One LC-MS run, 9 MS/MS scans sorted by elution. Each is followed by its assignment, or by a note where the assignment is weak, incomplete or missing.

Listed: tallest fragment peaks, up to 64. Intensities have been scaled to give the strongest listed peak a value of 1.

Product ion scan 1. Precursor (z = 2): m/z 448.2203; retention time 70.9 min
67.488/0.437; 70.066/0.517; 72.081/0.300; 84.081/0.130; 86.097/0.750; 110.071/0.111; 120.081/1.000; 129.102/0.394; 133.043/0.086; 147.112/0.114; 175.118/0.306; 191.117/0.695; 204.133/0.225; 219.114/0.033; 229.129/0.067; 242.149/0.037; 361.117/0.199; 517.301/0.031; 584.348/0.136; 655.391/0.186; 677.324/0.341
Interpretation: AFC[Carbamidomethyl]EAIGK - weak; else AFC[Carbamidomethyl]EALGK - weak
Observed mass: 894.426 Da
Annotation (first sequence): y1 147.112, y2 204.133, y5 517.301, y6 677.324, b2 219.114, y1-18 129.102, a2 191.117, int(AIG) 242.149, int(C[Carbamidomethyl]EA) 361.117, imm(K-17) 84.081, imm(L/I) 86.097, imm(F) 120.081, imm(C(cam)) 133.043

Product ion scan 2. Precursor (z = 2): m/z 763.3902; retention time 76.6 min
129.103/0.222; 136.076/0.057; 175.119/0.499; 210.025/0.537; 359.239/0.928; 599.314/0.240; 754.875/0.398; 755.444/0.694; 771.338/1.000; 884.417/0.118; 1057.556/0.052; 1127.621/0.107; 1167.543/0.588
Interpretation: VNDRNGDLPADIAR - strong
Theoretical neutral mass: 1524.7645 Da
Intensity explained: 82%
Bonds covered: 5 of 13
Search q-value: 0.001
Organism: Pseudomonas putida
Observed mass: 1524.766 Da
Annotation: y1 175.119, y3 359.239, y7 755.444, y11^2 599.314, b7 771.338, b8 884.417, b11 1167.543, parent-17^2 754.875

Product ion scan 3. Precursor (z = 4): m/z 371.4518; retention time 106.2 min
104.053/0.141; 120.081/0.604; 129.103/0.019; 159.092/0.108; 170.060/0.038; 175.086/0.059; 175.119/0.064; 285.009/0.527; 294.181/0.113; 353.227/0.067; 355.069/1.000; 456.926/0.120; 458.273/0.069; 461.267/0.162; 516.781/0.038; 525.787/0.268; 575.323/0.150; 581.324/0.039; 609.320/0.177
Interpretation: FWVESEKRFVR - very strong
Theoretical neutral mass: 1481.7779 Da
Intensity explained: 39%
Bonds covered: 5 of 10
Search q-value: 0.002
Organism: Pseudomonas putida
Observed mass: 1481.778 Da
Annotation: y1 175.119, y5^2 353.227, y7^2 461.267, y8^2 525.787, y9^2 575.323, y8-18^2 516.781, imm(F) 120.081, imm(W) 159.092

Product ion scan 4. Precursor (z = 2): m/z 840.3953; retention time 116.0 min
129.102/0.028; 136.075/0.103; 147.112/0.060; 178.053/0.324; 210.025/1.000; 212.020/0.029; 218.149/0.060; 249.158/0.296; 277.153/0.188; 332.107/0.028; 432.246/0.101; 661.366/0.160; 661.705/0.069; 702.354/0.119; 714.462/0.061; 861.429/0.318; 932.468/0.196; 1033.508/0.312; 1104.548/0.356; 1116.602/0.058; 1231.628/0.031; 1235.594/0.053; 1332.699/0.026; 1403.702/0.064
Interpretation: IDDTMATAGATAEGLDK - strong
Theoretical neutral mass: 1678.7720 Da
Intensity explained: 36%
Bonds covered: 7 of 16
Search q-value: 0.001
Organism: Pseudomonas putida
Observed mass: 1678.776 Da
Annotation: y1 147.112, y4 432.246, y9 861.429, y10 932.468, y11 1033.508, y12 1104.548, y13 1235.594, y1-18 129.102, int(DDT) 332.107

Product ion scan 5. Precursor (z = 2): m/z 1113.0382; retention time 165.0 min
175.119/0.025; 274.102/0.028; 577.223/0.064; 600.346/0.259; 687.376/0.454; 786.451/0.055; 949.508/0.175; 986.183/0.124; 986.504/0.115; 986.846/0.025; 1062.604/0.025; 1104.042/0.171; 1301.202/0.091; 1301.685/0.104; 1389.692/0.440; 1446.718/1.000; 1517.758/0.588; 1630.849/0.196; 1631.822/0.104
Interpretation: SADASYLAGPDDIYVSPSQIR - very strong
Theoretical neutral mass: 2224.0648 Da
Intensity explained: 86%
Bonds covered: 11 of 20
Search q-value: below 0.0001
Organism: Pseudomonas putida
Observed mass: 2224.062 Da
Annotation: y1 175.119, y5 600.346, y6 687.376, y7 786.451, y8 949.508, y9 1062.604, y12 1389.692, y13 1446.718, y14 1517.758, y15 1630.849, b3 274.102, b6-18 577.223, parent-18^2 1104.042

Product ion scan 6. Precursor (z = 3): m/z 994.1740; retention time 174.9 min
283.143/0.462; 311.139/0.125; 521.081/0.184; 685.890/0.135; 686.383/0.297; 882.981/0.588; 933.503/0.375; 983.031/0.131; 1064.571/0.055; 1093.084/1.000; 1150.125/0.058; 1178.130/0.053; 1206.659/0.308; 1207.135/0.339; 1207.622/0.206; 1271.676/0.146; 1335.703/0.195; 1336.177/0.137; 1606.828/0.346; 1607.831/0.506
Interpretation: YFEEGGIGYVTPDNPKIQQEVLVTAGR - strong
Theoretical neutral mass: 2979.4978 Da
Intensity explained: 58%
Bonds covered: 8 of 26
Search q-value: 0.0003
Organism: Pseudomonas putida
Observed mass: 2979.500 Da
Annotation: y16^2 882.981, y17^2 933.503, y18^2 983.031, y19^2 1064.571, y20^2 1093.084, y22^2 1178.130, y23^2 1206.659, y25^2 1335.703, b2 311.139, a2 283.143

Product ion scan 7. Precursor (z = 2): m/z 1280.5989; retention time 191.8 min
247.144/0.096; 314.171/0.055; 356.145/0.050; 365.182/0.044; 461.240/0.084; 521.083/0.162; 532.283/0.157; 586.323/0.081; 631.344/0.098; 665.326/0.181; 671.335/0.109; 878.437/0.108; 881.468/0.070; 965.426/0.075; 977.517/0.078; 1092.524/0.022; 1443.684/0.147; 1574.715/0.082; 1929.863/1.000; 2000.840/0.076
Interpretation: VFLEAAPEEMYSTDVNVSAAAMSK - strong
Theoretical neutral mass: 2559.1873 Da
Intensity explained: 76%
Bonds covered: 9 of 23
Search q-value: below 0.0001
Organism: Pseudomonas putida
Observed mass: 2559.183 Da
Annotation: y3 365.182, y7 665.326, y9 878.437, y10 977.517, y11 1092.524, y14 1443.684, y15 1574.715, y18 1929.863, y18^2 965.426, b2 247.144, b6 631.344, int(LEA) 314.171, int(PEE) 356.145, int(FLEA) 461.240

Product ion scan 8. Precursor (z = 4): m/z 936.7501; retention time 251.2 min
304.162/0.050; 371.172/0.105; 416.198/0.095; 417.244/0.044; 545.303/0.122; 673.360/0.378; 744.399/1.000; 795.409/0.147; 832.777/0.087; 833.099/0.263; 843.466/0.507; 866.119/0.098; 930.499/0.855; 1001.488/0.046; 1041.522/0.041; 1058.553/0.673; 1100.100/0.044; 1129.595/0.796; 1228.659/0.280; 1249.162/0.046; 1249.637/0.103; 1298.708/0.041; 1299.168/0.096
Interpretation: QMGVPVHINIEEIRKPELDGM[Oxidation]LVAQSVAQQLER - moderate; else QM[Oxidation]GVPVHINIEEIRKPELDGMLVAQSVAQQLER - very weak
Organism: Pseudomonas putida
Observed mass: 3742.971 Da
Annotation (first sequence): y2 304.162, y3 417.244, y4 545.303, y5 673.360, y6 744.399, y7 843.466, y8 930.499, y9 1058.553, y10 1129.595, y11 1228.659, b4 416.198, y9-17 1041.522, b22-18^2 1249.637, b23-18^2 1299.168

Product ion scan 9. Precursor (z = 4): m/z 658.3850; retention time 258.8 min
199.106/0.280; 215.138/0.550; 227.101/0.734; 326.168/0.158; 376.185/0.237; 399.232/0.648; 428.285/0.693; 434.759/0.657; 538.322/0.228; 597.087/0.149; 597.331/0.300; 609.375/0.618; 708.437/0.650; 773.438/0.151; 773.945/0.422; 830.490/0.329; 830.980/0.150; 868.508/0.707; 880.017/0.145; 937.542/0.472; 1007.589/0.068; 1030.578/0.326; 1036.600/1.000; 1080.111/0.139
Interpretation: NKGVPLVLDAVIDFLPAPTEIPAIK - strong
Theoretical neutral mass: 2629.5095 Da
Intensity explained: 59%
Bonds covered: 7 of 24
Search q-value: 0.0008
Organism: Pseudomonas putida
Observed mass: 2629.511 Da
Annotation: y4 428.285, y8 868.508, y8^2 434.759, y10 1036.600, b4 399.232, b6 609.375, b7 708.437, b10 1007.589, int(PT) 199.106, int(IDF) 376.185, int(PLVLD) 538.322

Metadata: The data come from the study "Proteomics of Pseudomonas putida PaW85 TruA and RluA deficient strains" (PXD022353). Derived from Pseudomonas putida KT2440. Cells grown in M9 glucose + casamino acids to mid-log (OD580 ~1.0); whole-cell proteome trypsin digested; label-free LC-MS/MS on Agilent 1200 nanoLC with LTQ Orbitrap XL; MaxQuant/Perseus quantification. Experimental condition: strain: PaW85 (KT2440 isogenic); material: whole cells; genotype: rluA deletion; medium: M9 glucose + casamino acids; time: mid-log phase. Proteins were subjected to digestion with trypsin. The measurements were made on LTQ Orbitrap XL.